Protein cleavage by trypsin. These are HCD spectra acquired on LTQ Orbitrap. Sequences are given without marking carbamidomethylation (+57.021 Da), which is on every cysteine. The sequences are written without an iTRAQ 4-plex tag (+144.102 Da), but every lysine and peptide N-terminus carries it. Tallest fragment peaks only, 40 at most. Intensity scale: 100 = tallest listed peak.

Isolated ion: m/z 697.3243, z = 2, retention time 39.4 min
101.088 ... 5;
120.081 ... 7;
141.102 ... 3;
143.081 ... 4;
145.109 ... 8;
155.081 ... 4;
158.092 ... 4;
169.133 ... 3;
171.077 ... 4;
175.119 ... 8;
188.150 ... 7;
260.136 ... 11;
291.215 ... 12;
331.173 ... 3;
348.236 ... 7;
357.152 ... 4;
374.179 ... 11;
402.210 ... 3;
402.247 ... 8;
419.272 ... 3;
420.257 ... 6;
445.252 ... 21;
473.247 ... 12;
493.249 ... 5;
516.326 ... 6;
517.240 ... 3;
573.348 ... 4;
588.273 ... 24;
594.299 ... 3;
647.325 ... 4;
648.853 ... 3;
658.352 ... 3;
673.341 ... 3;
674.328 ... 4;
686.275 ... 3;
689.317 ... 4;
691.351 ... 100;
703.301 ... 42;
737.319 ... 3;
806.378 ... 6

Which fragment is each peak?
[(175.119, "y1 +R"), (493.249, "y4 +GNF"), (594.299, "y5 +T"), (691.351, "y6 +P"), (806.378, "y7 +D"), (260.136, "b1 +D"), (374.179, "b2 +N"), (473.247, "b3 +V"), (588.273, "b4 +D"), (703.301, "b5 +D"), (158.092, "y1-17"), (673.341, "y6-18"), (674.328, "y6-17"), (357.152, "b2-17"), (686.275, "b5-17"), (445.252, "a3"), (517.240, "int. PTGNF"), (120.081, "immonium F"), (145.109, "intact tag")]

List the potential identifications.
{"DNVDDPTGNFR": "99%"}

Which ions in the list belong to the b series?
b1, b2, b3, b4 and b5.

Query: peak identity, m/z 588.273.
m/z: 588.273 | Ion: b4 | Description: the first 4 residues (DNVD), charge 1+